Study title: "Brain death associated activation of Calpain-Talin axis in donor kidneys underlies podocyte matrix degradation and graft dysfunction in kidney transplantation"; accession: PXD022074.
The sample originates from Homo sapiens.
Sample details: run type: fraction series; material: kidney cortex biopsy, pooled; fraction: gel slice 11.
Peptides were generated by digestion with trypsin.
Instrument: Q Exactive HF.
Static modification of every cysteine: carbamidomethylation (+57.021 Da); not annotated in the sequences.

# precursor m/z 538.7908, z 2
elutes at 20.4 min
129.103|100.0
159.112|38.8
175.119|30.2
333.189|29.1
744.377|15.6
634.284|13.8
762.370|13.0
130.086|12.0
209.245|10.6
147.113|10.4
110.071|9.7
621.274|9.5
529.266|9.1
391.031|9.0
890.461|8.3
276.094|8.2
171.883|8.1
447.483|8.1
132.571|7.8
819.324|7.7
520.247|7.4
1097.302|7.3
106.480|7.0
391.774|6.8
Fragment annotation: 147.11 [y(1) +K] | 333.19 [y(2) +W] | 634.28 [y(5) +DGE] | 762.37 [y(6) +K] | 890.46 [y(7) +K] | 744.38 [b(7)] | 129.10 [y(1)-H2O] | 130.09 [y(1)-NH3] | 159.11 [a(2)]
Sequence: SVKKDGEWK, 0.99
Modifications: none
Molecular formula: C48H77N13O15
Calculated monoisotopic mass: 1075.5662 Da
Bonds covered: 5 of 8
Source protein: Syntaxin-binding protein 2 (STXBP2, Q15833)
Organism: Homo sapiens
Neutral mass: 1075.567 Da